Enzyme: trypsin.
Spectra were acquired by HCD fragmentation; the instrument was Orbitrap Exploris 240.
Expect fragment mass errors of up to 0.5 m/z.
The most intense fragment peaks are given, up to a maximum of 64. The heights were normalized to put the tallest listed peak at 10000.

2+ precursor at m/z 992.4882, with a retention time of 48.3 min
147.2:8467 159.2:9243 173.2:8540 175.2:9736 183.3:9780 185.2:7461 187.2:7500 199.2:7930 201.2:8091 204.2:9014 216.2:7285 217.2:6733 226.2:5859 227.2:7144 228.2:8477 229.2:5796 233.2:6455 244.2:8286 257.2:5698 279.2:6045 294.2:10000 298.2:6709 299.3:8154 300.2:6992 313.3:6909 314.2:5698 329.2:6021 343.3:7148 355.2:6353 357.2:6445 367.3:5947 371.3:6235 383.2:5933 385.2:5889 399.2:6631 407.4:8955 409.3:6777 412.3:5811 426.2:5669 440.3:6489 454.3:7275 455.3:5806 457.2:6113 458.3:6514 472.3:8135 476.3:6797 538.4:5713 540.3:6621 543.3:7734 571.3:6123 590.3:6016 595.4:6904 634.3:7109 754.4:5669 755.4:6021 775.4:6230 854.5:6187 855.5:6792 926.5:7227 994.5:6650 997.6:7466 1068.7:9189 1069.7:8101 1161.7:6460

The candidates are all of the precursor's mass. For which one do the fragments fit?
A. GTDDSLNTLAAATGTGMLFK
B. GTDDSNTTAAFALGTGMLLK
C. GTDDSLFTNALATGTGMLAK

A, which is GTDDSLNTLAAATGTGMLFK.

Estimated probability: 99%
Matched peaks: 294.2 y2, 159.2 b2, 407.4 y3, 147.2 y1, 595.4 y5, 476.3 b5, 458.3 b5-H2O, 854.5 y8, 571.3 b6-H2O, 538.4 y4